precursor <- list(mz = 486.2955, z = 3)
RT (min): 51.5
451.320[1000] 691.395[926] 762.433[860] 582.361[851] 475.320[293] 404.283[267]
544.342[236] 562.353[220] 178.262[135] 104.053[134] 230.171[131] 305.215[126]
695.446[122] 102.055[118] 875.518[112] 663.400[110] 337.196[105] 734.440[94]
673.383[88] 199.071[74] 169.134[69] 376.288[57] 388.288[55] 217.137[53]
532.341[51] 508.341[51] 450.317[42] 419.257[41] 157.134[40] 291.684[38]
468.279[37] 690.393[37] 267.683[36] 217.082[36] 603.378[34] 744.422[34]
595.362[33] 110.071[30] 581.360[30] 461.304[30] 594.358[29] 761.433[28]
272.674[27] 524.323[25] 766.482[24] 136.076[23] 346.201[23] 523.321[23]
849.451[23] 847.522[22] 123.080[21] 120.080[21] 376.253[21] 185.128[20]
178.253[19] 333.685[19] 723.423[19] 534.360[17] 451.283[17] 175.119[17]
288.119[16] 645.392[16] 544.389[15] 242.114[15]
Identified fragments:
451.320	y1+ +K[TMTpro]
582.361	y2+ +M
291.684	y2++
695.446	y3+ +L
766.482	y4+ +A
404.283	b1+ +[TMTpro]-V
475.320	b2+ +A
562.353	b3+ +S
691.395	b4+ +E
762.433	b5+ +A
875.518	b6+ +L
544.342	b3-H2O+
673.383	b4-H2O+
744.422	b5-H2O+
376.288	a1+
534.360	a3+
663.400	a4+
734.440	a5+
847.522	a6+
157.134	internal-AL-CO
185.128	internal-AL
199.071	internal-SE-H2O
217.082	internal-SE
288.119	internal-ASE
102.055	imm. E
104.053	imm. M
305.215	intact tag
Putative IDs:
1. [TMTpro]-VASEALMK[TMTpro]: 99%
Elemental formula: C52[13C]14H115N11[15N]4O18S
Precursor mass error: +2.1 ppm
Explained intensity: 81%
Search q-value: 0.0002
Protein: Periostin (Postn, Q62009)
Organism: Mus musculus
Measured neutral mass: 1455.865 Da
Order not fixed by the main ion series: none

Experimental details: Sampled organism(s): Mus musculus. Enzyme: trypsin. For these measurements the instrument was Orbitrap Fusion Lumos and fragmentation was done by HCD.